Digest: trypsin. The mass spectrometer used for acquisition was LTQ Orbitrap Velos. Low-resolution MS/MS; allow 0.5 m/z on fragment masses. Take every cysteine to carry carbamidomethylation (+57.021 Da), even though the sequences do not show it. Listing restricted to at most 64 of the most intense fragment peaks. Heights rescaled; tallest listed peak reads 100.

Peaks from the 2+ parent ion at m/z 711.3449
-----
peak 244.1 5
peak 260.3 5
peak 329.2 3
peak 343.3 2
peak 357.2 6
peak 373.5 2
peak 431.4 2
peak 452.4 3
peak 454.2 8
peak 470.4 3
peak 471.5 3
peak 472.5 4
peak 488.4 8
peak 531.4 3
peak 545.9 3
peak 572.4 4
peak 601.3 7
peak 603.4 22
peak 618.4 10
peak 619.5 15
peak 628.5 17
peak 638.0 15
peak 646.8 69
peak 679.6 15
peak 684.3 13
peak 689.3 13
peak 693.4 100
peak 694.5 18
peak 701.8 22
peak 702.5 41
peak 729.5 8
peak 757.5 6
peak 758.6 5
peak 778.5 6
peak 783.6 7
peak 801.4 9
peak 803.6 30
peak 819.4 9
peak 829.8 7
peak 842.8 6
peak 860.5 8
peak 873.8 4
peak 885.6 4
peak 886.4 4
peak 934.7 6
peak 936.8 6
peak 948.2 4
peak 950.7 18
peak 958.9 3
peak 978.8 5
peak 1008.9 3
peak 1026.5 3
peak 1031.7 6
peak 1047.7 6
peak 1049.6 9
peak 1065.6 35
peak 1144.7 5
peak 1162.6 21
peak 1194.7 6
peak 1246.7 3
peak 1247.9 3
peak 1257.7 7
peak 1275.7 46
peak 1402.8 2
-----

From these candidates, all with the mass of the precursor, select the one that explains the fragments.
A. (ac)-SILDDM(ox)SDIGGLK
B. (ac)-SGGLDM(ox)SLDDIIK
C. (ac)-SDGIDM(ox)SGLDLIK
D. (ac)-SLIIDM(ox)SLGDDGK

Pick B, (ac)-SGGLDM(ox)SLDDIIK. Looking at matched b and y ions, we get 6 for A, 18 for B, 9 for C and 2 for D.

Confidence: 99%
Interpreted peaks: 244.1 b3, 260.3 y2, 329.2 a4, 357.2 b4, 373.5 y3, 454.2 b5-H2O, 470.4 y4-H2O, 472.5 b5, 488.4 y4, 601.3 b6-H2O, 603.4 y5, 618.4 y11^2, 619.5 b6, 638.0 y12-H2O^2, 646.8 y12^2, 689.3 b7-NH3, 702.5 precursor-H2O^2, 801.4 b8-H2O, 803.6 y7, 819.4 b8, 950.7 y8, 1047.7 y9-H2O, 1049.6 b10, 1065.6 y9, 1144.7 b11-H2O, 1162.6 b11, 1257.7 b12-H2O, 1275.7 b12